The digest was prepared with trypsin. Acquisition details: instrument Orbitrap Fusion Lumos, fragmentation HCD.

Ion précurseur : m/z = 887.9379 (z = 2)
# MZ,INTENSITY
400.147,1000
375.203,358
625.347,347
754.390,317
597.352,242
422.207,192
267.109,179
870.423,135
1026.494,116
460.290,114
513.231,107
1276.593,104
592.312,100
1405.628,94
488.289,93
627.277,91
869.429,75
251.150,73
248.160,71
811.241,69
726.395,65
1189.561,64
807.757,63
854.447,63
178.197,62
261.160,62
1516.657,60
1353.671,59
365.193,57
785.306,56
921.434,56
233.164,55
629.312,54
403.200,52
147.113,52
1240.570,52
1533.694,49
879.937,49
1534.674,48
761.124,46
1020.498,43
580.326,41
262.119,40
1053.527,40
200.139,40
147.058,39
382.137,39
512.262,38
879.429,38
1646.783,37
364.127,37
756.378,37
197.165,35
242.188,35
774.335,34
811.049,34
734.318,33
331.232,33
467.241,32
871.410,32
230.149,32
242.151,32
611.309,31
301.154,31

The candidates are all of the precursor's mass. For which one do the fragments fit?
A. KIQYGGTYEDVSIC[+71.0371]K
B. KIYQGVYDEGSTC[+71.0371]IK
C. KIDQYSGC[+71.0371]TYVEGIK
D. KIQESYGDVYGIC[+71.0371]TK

It's D: KIQESYGDVYGIC[+71.0371]TK. b and y ion matches: 5 for A, 5 for B, 4 for C and 16 for D.

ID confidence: 0.90
Fragment matches: 147.113 -> y(1) | 230.149 -> y(2)-H2O | 242.188 -> b(2) | 248.160 -> y(2) | 422.207 -> y(3) | 592.312 -> y(5) | 854.447 -> y(7) | 879.429 -> p-NH3²⁺ | 879.937 -> p-NH3²⁺ M+1 | 921.434 -> b(8) | 1020.498 -> b(9) | 1026.494 -> y(9) | 1189.561 -> y(10) | 1240.570 -> b(11) | 1276.593 -> y(11) | 1353.671 -> b(12) | 1405.628 -> y(12) | 1516.657 -> y(13)-NH3 | 1533.694 -> y(13) | 1646.783 -> y(14)